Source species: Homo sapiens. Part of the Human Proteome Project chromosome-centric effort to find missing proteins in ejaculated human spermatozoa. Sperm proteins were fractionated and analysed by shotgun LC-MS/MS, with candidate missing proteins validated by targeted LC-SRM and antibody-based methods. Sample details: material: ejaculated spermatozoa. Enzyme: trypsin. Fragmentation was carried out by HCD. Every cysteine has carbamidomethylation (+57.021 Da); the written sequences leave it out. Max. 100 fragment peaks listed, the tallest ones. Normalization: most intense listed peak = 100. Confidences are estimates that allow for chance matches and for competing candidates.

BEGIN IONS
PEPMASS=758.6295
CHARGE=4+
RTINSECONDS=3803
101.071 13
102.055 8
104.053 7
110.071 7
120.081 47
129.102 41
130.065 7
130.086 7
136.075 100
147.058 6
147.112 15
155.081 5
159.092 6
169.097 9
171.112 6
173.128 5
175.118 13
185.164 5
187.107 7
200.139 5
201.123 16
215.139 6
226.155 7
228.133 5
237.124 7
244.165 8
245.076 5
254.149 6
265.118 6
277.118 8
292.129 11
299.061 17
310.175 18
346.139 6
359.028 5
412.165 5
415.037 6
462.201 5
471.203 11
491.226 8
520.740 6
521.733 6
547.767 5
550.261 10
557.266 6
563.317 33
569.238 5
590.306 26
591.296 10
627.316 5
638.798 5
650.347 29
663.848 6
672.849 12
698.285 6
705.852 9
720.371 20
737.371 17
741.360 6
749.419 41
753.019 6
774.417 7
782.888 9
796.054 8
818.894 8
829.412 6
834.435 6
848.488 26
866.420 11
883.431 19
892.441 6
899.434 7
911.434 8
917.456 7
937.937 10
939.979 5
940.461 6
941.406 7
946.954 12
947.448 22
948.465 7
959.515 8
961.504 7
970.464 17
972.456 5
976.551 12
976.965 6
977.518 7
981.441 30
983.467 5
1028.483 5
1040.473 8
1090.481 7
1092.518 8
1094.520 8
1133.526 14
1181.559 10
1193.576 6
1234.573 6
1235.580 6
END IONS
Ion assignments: y1 (147.112), y2 (310.175), y5 (563.317), y6 (650.347), y7 (749.419), y8 (848.488), y9 (976.551), b6 (590.306), b7 (737.371), b8 (866.420), b9 (981.441), b9(2+) (491.226), b10 (1094.520), b10(2+) (547.767), b11 (1181.559), b13(2+) (705.852), b15(2+) (782.888), b17(2+) (911.434), b18(2+) (946.954), b19(2+) (1028.483), b20(2+) (1092.518), y1-H2O (129.102), y1-NH3 (130.086), y9-NH3 (959.515), y17-NH3(2+) (917.456), b18-H2O(2+) (937.937), b21-NH3(2+) (1133.526), int(PG) (155.081), int(VS-H2O) (169.097), int(LS-CO) (173.128), int(VS) (187.107), int(QV-CO) (200.139), int(LS) (201.123), int(QV) (228.133), int(ED) (245.076), int(PGV) (254.149), int(FE) (277.118), int(YQ) (292.129), int(PGPC) (412.165), Q immonium (101.071), E immonium (102.055), F immonium (120.081), Y immonium (136.075), b18(2+) M+1 (947.448)
Assignment: RAAGSFFEDLSKTPGPCAYQVVSPGVYK
Confidence: very strong
Modifications: only the fixed ones; Calculated mass: 3030.4909 Da; Intensity explained: 63%; Order not fixed by the main ion series: R1-F6, K12-T13, P14-G15, P16-C17, P24-V26